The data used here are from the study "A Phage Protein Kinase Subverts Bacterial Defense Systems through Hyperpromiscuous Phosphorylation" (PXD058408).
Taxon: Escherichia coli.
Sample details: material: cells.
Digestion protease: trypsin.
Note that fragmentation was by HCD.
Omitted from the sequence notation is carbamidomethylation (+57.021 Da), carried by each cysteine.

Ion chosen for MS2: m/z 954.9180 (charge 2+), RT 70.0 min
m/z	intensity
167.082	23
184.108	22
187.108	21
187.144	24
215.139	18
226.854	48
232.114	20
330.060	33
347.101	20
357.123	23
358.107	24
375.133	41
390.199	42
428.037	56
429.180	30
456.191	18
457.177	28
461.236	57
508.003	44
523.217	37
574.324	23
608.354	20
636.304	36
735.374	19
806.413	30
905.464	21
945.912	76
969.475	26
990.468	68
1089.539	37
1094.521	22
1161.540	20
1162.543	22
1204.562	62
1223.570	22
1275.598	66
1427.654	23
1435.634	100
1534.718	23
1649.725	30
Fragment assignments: a2 (232.114), int. CAD (347.101), b3-H2O (357.123), b3-NH3 (358.107), b3 (375.133), y4 (390.199), b4-H2O (456.191), b4-NH3 (457.177), y5 (461.236), y6 (574.324), precursor-H2O++ (945.912), y9 (990.468), y10 (1089.539), y11 (1204.562), y12 (1275.598), y13 (1435.634), y14 (1534.718), y15 (1649.725)
Top hit: QMDVCADVCQQIAGGEK
Est. probability: 99%
Mods: only the fixed ones
Formula: C75H125N23O29S3
Matched intensity: 55%
Cleavages seen: 10 of 16
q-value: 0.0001
Protein's organism: Escherichia coli
Neutral mass: 1907.821 Da